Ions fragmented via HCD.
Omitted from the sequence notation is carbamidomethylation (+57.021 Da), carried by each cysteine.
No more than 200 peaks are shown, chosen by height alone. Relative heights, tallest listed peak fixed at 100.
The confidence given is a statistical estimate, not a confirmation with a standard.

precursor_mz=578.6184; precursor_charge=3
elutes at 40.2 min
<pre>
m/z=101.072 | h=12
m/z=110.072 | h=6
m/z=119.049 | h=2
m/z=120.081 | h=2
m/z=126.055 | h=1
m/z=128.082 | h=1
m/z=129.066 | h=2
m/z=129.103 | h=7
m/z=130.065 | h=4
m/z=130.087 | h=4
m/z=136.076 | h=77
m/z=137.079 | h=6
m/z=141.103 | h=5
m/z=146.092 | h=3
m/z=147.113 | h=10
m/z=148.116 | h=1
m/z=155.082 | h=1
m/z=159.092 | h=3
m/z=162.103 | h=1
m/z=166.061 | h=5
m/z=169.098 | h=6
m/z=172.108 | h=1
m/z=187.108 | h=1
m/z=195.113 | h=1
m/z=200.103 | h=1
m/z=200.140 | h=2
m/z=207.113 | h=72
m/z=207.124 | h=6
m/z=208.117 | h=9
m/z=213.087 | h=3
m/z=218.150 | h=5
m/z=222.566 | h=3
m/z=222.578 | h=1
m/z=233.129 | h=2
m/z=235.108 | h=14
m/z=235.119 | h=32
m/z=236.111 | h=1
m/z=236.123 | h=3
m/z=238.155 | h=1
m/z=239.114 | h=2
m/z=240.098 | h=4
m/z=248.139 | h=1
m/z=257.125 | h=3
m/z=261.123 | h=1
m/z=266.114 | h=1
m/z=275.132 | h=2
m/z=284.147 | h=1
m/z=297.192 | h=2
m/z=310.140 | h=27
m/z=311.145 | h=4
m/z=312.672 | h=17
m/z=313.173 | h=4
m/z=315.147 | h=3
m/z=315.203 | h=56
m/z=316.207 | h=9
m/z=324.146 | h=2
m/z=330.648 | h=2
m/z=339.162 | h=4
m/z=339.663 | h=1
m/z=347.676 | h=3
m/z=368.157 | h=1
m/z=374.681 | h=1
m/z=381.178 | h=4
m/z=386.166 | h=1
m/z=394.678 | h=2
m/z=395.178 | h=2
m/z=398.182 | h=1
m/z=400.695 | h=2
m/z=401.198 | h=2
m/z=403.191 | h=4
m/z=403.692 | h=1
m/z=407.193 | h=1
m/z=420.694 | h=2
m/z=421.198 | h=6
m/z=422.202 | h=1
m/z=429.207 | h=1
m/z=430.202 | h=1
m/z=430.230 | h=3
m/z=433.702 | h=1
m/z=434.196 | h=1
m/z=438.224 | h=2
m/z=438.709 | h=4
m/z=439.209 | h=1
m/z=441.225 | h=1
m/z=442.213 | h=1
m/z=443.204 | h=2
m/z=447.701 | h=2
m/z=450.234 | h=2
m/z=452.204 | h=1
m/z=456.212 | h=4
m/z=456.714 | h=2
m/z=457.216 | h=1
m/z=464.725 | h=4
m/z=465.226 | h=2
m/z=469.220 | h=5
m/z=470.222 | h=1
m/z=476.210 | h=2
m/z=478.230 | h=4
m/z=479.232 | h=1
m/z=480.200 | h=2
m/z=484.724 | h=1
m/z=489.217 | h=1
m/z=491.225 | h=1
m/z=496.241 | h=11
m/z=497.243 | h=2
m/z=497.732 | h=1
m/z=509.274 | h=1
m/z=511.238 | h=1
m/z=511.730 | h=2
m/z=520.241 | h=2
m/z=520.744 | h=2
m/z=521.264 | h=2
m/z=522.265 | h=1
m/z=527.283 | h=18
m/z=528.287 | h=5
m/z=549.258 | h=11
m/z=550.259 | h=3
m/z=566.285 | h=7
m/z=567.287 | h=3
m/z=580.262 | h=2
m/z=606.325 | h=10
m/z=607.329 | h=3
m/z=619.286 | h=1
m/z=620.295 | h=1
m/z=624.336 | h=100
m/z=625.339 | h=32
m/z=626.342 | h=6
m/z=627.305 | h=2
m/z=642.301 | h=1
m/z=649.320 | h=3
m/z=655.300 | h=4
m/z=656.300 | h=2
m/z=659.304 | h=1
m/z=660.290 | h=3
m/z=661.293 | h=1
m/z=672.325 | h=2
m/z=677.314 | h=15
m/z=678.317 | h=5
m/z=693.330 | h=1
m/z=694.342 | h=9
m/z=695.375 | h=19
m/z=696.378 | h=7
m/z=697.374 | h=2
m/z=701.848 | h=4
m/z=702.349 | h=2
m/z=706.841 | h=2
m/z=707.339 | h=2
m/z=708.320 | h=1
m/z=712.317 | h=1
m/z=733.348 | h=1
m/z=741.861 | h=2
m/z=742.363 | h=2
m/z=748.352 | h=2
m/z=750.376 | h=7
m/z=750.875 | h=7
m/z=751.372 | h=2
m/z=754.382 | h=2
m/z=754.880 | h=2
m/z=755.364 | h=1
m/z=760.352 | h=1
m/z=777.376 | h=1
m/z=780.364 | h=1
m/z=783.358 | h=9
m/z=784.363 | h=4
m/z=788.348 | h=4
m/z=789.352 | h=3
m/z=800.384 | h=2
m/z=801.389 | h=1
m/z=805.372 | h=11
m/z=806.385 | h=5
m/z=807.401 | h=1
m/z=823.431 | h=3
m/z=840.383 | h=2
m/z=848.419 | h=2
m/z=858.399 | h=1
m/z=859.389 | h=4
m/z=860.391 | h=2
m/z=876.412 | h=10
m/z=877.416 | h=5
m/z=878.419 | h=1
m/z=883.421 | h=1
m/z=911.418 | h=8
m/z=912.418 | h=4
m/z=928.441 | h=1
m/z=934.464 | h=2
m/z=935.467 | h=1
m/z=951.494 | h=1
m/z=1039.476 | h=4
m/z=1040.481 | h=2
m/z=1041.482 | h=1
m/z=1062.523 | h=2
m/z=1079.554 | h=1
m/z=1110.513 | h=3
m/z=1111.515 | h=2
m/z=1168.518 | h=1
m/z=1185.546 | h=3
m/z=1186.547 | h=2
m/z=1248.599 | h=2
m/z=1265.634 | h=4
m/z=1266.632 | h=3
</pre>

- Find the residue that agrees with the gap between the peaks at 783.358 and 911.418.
  They sit 128.060 apart, and that matches glutamine (Q) (residue mass 128.059).

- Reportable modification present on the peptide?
  No modifications to list.

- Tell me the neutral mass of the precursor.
  The calculation (m/z − 1.00728) × 3 returns 1732.833 Da.

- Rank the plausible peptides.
  AYPHWQQQAPPDPAK
Reliability: 99%

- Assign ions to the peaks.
  immonium Q (101.072), immonium H (110.072), y1-H2O (129.103), y1-NH3 (130.087), immonium Y (136.076), immonium Y isotope (137.079), internal-AP-CO (141.103), y1 (147.113), y1 isotope (148.116), immonium W (159.092), internal-AP (169.098), internal-QA-CO (172.108), internal-PP (195.113), internal-QA (200.103), y2-H2O (200.140), a2 (207.113), internal-PH-CO (207.124), a2 isotope (208.117), internal-PD (213.087), y2 (218.150), internal-YP-CO (233.129), b2 (235.108), internal-PH (235.119), b2 isotope (236.111), internal-PH isotope (236.123), internal-QQ (257.125), internal-YP (261.123), y3-H2O (297.192), internal-PPD (310.140), internal-PPD isotope (311.145), y6 2+ (312.672), y6 2+ isotope (313.173), internal-WQ (315.147), y3 (315.203), y3 isotope (316.207), internal-HW (324.146), internal-APPD (381.178), internal-YPH (398.182), internal-PPDP (407.193), internal-PHW (421.198), internal-PHW isotope (422.202), y4 (430.230), a4 (441.225), internal-WQQ (443.204), b7-NH3 2+ (447.701), internal-HWQ (452.204), b7 2+ (456.212), b7 2+ isotope (456.714), b7 2+ 2nd isotope (457.216), b4 (469.220), b4 isotope (470.222), internal-PPDPA (478.230), internal-PPDPA isotope (479.232), y5-H2O (509.274), b8-H2O 2+ (511.238), b8-NH3 2+ (511.730), b8 2+ (520.241), b8 2+ isotope (520.744), y5 (527.283), y5 isotope (528.287), internal-PHWQ (549.258), internal-PHWQ isotope (550.259), internal-HWQQ (580.262), y6-H2O (606.325), y6-H2O isotope (607.329), y6 (624.336), y6 isotope (625.339), y6 2nd isotope (626.342), a5 (627.305), b5 (655.300), b5 isotope (656.300), internal-PHWQQ (677.314), internal-PHWQQ isotope (678.317), y12-NH3 2+ (693.330), y7 (695.375), y7 isotope (696.378), y12 2+ (701.848), y12 2+ isotope (702.349), y13-NH3 2+ (741.861), y13-NH3 2+ isotope (742.363), y13 2+ (750.376), y13 2+ isotope (750.875), y13 2+ 2nd isotope (751.372), a6 (755.364), b6 (783.358), b6 isotope (784.363), internal-PHWQQQ (805.372), y8 (823.431), a7 (883.421), b7 (911.418), b7 isotope (912.418), y9-NH3 (934.464), y9-NH3 isotope (935.467), y9 (951.494), b8 (1039.476), b8 isotope (1040.481), b8 2nd isotope (1041.482), y10-NH3 (1062.523), y10 (1079.554), b9 (1110.513), b9 isotope (1111.515), y11-NH3 (1248.599), y11 (1265.634), y11 isotope (1266.632)

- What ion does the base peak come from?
  m/z 624.336 = y6; the last 6 residues (PPDPAK), charge 1+.